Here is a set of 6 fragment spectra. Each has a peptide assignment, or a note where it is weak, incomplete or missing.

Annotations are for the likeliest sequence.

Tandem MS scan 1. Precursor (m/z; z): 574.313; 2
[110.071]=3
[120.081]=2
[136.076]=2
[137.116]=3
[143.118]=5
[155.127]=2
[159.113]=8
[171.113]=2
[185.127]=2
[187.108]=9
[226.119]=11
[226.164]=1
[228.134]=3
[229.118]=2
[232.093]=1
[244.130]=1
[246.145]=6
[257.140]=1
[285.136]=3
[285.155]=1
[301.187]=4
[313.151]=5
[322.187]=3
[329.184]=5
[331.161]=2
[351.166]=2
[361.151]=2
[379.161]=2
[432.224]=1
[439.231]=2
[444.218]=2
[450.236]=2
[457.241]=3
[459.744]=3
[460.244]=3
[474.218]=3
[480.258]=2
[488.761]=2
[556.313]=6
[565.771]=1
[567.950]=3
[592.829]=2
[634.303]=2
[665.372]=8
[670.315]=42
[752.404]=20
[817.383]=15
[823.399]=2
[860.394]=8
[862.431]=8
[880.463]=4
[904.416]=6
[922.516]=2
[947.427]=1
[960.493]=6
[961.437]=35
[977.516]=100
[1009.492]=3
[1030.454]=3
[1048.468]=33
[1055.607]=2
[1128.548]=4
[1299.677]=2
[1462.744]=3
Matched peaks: y1 at 155.13 | y2 at 226.16 | y6 at 665.37 | y7 at 752.40 | y8 at 880.46 | y9 at 977.52 | b2 at 171.11 | b8 at 823.40 | y1-H2O at 137.12 | y8-NH3++ at 432.22 | y9-NH3 at 960.49 | y9-H2O++ at 480.26 | a2 at 143.12 | int(NVA) at 285.16 | int(PQS) at 313.15
Best match: AVPQSPENVAK(+8)
Assignment confidence: very high, 99%

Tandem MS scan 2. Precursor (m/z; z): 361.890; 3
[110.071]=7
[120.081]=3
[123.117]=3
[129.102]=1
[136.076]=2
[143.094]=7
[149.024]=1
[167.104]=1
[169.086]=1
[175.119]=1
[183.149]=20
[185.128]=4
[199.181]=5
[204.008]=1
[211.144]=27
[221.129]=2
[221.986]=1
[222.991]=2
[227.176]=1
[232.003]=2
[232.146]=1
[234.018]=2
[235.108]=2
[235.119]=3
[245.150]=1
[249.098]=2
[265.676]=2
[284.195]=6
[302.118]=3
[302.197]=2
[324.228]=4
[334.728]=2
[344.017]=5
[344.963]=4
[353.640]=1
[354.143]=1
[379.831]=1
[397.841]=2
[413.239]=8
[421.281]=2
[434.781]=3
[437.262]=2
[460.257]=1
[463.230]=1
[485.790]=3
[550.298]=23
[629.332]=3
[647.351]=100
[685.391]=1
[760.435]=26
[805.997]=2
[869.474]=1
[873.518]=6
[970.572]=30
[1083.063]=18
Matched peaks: y1 at 185.13 | y2 at 284.20 | y3 at 413.24 | y4 at 550.30 | y5 at 647.35 | y6 at 760.44 | y7 at 873.52 | y7++ at 437.26 | y8 at 970.57 | y8++ at 485.79 | b2 at 211.14 | b3 at 324.23 | a2 at 183.15 | int(LL-CO) at 199.18 | int(LL) at 227.18 | int(PH) at 235.12 | int(PLLP) at 421.28 | int(PHEV) at 463.23 | imm. H at 110.07
Best match: LPLLPHEVR(+10)
Assignment confidence: very high, 99%

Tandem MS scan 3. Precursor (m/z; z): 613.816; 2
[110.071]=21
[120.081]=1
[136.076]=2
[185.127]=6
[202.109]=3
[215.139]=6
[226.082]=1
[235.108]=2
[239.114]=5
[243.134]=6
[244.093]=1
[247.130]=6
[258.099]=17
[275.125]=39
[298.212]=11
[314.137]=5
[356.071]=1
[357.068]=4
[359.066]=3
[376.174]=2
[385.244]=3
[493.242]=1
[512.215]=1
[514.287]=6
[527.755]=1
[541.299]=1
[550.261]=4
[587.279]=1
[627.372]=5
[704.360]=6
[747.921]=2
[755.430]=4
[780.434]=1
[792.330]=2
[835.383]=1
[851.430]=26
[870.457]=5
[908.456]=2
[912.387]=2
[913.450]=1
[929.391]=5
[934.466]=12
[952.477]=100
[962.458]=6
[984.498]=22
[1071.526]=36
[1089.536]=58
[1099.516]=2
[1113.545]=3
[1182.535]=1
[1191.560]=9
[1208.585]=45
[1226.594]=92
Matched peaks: y1 at 185.13 | y2 at 298.21 | y3 at 385.24 | y4 at 514.29 | y5 at 627.37 | y6 at 755.43 | y7 at 870.46 | y8 at 984.50 | y9 at 1113.55 | b2 at 243.13 | a2 at 215.14
Best match: LENDQIESLR(+10)
Assignment confidence: high, 90%

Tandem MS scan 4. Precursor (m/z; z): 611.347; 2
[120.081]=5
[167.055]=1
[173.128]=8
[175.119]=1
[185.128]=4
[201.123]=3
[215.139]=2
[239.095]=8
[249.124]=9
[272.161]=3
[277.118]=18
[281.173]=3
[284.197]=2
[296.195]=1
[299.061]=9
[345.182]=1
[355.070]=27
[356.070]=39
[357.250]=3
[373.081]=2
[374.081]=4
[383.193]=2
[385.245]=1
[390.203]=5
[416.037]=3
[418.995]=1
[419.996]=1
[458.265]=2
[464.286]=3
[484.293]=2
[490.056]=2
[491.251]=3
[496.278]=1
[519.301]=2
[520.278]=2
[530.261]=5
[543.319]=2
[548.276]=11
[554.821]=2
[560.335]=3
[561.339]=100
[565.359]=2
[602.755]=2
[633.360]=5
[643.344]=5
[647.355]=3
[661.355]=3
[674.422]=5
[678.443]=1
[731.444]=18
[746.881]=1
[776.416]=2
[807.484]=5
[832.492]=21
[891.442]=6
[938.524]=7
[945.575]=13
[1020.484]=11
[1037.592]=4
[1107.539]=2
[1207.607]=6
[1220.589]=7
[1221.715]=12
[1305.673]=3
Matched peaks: no assignments
Best match: unassigned

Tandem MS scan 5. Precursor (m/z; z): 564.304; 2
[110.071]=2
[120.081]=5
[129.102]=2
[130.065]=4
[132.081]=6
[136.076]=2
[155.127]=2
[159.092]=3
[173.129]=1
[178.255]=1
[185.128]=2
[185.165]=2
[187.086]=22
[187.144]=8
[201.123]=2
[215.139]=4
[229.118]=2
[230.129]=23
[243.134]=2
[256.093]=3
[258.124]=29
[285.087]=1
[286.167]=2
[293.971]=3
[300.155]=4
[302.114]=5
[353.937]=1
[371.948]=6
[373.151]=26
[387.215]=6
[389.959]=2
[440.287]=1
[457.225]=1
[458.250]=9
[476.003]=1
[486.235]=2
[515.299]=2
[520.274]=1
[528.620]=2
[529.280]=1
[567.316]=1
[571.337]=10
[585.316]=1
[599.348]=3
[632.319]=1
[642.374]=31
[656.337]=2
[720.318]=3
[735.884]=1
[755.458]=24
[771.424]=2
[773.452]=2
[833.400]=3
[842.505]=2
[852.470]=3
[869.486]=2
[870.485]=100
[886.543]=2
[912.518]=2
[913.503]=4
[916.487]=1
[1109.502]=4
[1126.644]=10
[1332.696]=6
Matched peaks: y1 at 155.13 | y2 at 286.17 | y3 at 387.22 | y4 at 458.25 | y5 at 571.34 | y6 at 642.37 | y7 at 755.46 | y8 at 870.49 | b2 at 258.12 | b3 at 373.15 | b4 at 486.24 | y8-H2O at 852.47 | y9-NH3++ at 520.27 | a2 at 230.13 | int(IA) at 185.13 | int(DI-CO) at 201.12 | int(DI) at 229.12 | int(DIA) at 300.16 | int(WD) at 302.11 | imm. W at 159.09
Best match: AWDIAIATMK(+8)
Assignment confidence: very high, 99%

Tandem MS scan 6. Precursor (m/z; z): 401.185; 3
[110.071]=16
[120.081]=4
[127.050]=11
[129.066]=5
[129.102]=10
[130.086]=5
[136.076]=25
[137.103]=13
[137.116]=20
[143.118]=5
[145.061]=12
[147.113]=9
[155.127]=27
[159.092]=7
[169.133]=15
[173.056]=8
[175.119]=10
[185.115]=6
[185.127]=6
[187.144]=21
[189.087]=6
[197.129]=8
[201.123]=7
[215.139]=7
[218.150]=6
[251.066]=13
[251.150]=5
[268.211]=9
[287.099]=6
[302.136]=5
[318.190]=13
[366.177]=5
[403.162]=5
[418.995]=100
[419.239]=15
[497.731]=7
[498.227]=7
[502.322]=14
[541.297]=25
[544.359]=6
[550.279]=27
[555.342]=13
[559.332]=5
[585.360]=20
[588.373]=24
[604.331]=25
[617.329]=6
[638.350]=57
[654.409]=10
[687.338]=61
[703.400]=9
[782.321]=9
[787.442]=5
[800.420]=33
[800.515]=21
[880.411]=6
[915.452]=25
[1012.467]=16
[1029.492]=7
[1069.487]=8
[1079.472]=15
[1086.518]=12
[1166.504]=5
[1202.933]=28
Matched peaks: y1 at 155.13 | y2 at 318.19 | y3 at 419.24 | y4 at 550.28 | y5 at 687.34 | y6 at 800.42 | y7 at 915.45 | y8 at 1029.49 | y9 at 1086.52 | b2 at 173.06 | b3 at 287.10 | y1-H2O at 137.12 | y8-NH3 at 1012.47 | y9-NH3 at 1069.49 | a2 at 145.06 | int(DLH) at 366.18 | imm. H at 110.07 | imm. Y at 136.08
Best match: DGNDLHMTYK(+8)
Assignment confidence: very high, 99%

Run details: Material from Homo sapiens was analysed. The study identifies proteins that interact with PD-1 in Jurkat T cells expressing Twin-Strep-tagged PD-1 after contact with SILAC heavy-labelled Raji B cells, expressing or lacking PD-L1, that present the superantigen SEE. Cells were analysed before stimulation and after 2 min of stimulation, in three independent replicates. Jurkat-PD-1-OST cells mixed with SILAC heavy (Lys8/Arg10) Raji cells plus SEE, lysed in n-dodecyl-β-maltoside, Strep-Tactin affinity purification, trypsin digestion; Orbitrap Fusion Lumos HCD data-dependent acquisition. Experimental condition: strain: Jurkat T cells with heavy-labelled Raji B cells; material: PD-1-OST affinity-purified complexes from cell lysate; extract: Strep-Tactin affinity purification. The sample was digested using trypsin. These spectra were measured on Orbitrap Fusion Lumos. These are deconvoluted peaks, so an ion of higher charge, the precursor included, can appear at its 1+ m/z.